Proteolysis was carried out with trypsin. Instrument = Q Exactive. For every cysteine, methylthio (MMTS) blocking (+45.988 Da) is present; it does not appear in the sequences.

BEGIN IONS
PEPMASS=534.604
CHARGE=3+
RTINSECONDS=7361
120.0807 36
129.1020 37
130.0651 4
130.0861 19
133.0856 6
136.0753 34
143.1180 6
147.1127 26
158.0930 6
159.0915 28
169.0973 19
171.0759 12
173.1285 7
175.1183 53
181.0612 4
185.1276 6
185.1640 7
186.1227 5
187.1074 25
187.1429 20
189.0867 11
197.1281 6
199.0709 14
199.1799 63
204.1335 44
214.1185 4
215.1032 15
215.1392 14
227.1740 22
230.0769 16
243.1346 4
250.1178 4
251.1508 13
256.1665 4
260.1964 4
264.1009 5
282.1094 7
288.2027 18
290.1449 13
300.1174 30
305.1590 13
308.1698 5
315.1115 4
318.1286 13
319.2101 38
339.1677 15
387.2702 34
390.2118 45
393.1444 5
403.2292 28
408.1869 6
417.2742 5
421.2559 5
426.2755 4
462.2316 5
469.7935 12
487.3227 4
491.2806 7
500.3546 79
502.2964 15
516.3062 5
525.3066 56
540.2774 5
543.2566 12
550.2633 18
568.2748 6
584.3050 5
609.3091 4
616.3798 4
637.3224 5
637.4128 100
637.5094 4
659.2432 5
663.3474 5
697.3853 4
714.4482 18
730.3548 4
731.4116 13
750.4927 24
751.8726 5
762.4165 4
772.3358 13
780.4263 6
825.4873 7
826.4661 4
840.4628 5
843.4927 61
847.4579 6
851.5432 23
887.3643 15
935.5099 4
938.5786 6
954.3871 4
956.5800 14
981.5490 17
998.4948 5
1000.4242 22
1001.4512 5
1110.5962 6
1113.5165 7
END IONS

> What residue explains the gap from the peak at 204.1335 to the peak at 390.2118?
The interval measures 186.0783 and matches tryptophan (W), residue mass 186.0793.

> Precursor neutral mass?
1600.790 Da, the result of (m/z minus 1.00728) times 3.

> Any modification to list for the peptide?
No, nothing to report.

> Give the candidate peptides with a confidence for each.
VDNYEHLDLIWGK
Reliability: 99%

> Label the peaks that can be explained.
147.1127  y1
204.1335  y2
390.2118  y3
616.3798  y5
731.4116  y6
981.5490  y8
491.2806  y8^2
1110.5962  y9
637.3224  y10^2
751.8726  y12^2
215.1032  b2
550.2633  b9^2
129.1020  y1-H2O
130.0861  y1-NH3
186.1227  y2-H2O
826.4661  y7-H2O
187.1074  a2
543.2566  internal YEHL
136.0753  imm. Y
159.0915  imm. W

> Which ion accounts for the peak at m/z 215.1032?
The peak at m/z 215.1032 is assigned to b2, which represents the first 2 residues (VD), charge 1+.

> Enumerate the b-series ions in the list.
b2 and b9.

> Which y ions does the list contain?
y1, y2, y3, y5, y6, y8, y9, y10 and y12.

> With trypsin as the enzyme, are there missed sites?
No missed sites.